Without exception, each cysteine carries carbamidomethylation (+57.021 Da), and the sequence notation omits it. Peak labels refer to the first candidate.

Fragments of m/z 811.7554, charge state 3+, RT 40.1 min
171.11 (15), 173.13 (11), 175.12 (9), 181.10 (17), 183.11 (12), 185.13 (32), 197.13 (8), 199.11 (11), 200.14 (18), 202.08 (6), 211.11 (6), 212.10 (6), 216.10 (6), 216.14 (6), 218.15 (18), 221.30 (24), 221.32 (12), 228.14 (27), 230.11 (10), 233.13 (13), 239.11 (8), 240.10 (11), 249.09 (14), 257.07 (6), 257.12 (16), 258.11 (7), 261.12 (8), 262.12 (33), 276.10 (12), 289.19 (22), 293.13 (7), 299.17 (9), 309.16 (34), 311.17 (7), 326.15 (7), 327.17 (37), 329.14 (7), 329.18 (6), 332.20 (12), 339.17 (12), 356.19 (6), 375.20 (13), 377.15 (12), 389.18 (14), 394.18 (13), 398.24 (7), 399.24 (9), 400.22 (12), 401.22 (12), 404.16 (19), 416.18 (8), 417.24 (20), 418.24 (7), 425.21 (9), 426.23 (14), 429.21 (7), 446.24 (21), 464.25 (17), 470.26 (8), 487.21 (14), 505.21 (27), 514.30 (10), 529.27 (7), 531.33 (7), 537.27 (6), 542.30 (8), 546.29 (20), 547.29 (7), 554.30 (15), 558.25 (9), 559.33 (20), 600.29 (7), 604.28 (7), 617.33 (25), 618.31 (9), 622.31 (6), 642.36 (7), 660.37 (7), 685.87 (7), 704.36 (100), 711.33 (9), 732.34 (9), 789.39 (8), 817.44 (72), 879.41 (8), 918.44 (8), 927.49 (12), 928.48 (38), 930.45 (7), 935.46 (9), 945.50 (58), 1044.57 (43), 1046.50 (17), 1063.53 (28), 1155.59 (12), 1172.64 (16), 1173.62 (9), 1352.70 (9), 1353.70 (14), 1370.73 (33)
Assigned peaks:
218.15 → y2 +AK
289.19 → y3 +A
417.24 → y4 +Q
546.29 → y5 +E
617.33 → y6 +A
704.36 → y7 +S
817.44 → y8 +L
945.50 → y9 +Q
1044.57 → y10 +V
1172.64 → y11 +Q
1370.73 → y13 +PT
685.87 → y13++
185.13 → b2 +AL
332.20 → b3 +F
446.24 → b4 +N
559.33 → b5 +L
660.37 → b6 +T
935.46 → b8 +M[Oxidation]Q
1063.53 → b9 +Q
200.14 → y2-H2O
399.24 → y4-H2O
400.22 → y4-NH3
600.29 → y6-NH3
927.49 → y9-H2O
928.48 → y9-NH3
464.25 → y9-H2O++
1155.59 → y11-NH3
1352.70 → y13-H2O
1353.70 → y13-NH3
429.21 → b4-NH3
542.30 → b5-NH3
642.36 → b6-H2O
789.39 → b7-H2O
918.44 → b8-NH3
1046.50 → b9-NH3
418.24 → a4
531.33 → a5
171.11 → PT-CO internal
181.10 → PT-H2O internal
199.11 → PT internal
212.10 → TQ-H2O internal
228.14 → NL internal
230.11 → TQ internal
240.10 → EQ-H2O internal
249.09 → TM[Oxidation] internal
257.12 → QQ internal
258.11 → EQ internal
262.12 → FN internal
276.10 → M[Oxidation]Q internal
309.16 → QPT-H2O internal
311.17 → NLT-H2O internal
327.17 → QPT internal
329.14 → AEQ internal
329.18 → NLT internal
356.19 → QVQ internal
375.20 → LFN internal
377.15 → TM[Oxidation]Q internal
404.16 → M[Oxidation]QQ internal
416.18 → SAEQ internal
426.23 → PTQV internal
505.21 → TM[Oxidation]QQ internal
554.30 → PTQVQ internal
Best hit: ALFNLTM[Oxidation]QQPTQVQLSAEQAAK - 0.99
PTMs: oxidation on M7
Theoretical neutral mass: 2432.2370 Da
Precursor error: +3.0 ppm
Bonds covered: 17 of 21
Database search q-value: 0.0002
Protein: Alveolin domain containing intermediate filament IMC1 (BN1205_024030, A0A0F7V263)
Residues: 536-557
Observed mass: 2432.244 Da

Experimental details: Material from Toxoplasma gondii RH was analysed. The sample: strain: RH TIR1; material: tachyzoites grown in human foreskin fibroblasts; genotype: VMP1 auxin-inducible degron, HA-tagged; treatment: no auxin (IAA); time: 48 h post-infection; extract: anti-HA immunoprecipitate. Peptides were produced with trypsin as the protease. Acquired on Q Exactive HF with HCD.